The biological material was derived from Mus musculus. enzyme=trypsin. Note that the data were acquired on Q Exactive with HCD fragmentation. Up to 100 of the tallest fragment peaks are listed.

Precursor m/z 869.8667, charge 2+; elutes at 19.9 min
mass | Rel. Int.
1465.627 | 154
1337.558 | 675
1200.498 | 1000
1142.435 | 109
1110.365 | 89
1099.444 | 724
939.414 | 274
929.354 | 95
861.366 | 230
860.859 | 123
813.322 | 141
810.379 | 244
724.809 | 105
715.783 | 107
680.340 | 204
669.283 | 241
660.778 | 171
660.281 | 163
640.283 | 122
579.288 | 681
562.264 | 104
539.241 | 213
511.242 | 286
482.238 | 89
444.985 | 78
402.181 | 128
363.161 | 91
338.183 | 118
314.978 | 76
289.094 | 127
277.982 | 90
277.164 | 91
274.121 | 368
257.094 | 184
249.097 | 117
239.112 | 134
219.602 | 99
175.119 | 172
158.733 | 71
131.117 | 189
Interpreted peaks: nothing assigned
Best hit: not identified
Neutral mass: 1737.719 Da